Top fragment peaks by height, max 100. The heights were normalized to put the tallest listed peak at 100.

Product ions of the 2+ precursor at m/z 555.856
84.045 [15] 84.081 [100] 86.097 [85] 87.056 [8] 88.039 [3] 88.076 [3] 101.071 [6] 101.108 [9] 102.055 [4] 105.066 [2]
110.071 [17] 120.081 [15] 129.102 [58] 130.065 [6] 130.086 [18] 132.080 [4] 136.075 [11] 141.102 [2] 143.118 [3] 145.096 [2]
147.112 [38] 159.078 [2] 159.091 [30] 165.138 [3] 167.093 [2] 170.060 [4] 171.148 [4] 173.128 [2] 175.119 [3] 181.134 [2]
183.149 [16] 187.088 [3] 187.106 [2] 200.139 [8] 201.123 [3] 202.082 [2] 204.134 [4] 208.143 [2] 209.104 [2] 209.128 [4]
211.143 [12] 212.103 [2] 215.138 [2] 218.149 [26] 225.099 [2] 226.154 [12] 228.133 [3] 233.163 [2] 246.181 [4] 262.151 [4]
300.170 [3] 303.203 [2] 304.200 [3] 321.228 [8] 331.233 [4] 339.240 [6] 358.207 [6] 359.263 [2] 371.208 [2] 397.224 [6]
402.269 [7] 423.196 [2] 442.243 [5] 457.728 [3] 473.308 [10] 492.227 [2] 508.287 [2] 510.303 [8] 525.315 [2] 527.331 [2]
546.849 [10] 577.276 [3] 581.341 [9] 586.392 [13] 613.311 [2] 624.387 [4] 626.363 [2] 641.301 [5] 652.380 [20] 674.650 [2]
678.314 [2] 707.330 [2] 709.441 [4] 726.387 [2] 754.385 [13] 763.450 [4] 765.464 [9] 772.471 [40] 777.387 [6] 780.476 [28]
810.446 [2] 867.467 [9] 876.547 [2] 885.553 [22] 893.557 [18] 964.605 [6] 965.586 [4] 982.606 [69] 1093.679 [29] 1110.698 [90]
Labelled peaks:
| m/z | ion |
|---|---|
| 147.112 | y1 |
| 218.149 | y2 |
| 331.233 | y3 |
| 402.269 | y4 |
| 473.308 | y5 |
| 586.392 | y6 |
| 772.471 | y7 |
| 885.553 | y8 |
| 982.606 | y9 |
| 226.154 | b2 |
| 339.240 | b3 |
| 525.315 | b4 |
| 709.441 | b6 |
| 780.476 | b7 |
| 893.557 | b8 |
| 964.605 | b9 |
| 129.102 | y1-H2O |
| 130.086 | y1-NH3 |
| 200.139 | y2-H2O |
| 201.123 | y2-NH3 |
| 965.586 | y9-NH3 |
| 208.143 | b2-H2O |
| 209.128 | b2-NH3 |
| 321.228 | b3-H2O |
| 508.287 | b4-NH3 |
| 763.450 | b7-NH3 |
| 101.108 | a1 |
| 546.849 | precursor-H2O++ |
| 1110.698 | precursor |
| 183.149 | int(PL-CO) |
| 211.143 | int(PL) |
| 300.170 | int(LW) |
| 371.208 | int(WLA) |
| 397.224 | int(PLW) |
| 442.243 | int(WLAA) |
| 510.303 | int(PLWL) |
| 581.341 | int(PLWLA) |
| 652.380 | int(PLWLAA) |
| 84.081 | immonium K-NH3 |
| 86.097 | immonium L/I |
| 159.091 | immonium W |
Call: KPLWLAAIAK
Confidence: high
Calculated mass: 1109.6961 Da
Backbone bonds with an ion: 9 of 9
Neutral mass: 1109.697 Da

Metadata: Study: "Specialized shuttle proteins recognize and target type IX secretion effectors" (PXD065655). The sample was prepared from Flavobacterium johnsoniae. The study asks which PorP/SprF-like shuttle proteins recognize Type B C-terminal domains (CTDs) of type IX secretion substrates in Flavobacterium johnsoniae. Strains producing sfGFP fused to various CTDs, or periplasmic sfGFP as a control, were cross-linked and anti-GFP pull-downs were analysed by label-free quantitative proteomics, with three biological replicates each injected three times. Recorded for this sample: strain: CJ1827 (streptomycin-resistant derivative of ATCC 17061); material: cell lysate; medium: Casitone Yeast Extract (CYE); extract: anti-GFP co-immunoprecipitation after DSSO cross-linking. Cleavage enzyme: trypsin. The mass spectrometer was Q Exactive Plus. The peak lists were processed by MaxQuant, which moves fragments of known charge to their 1+ m/z.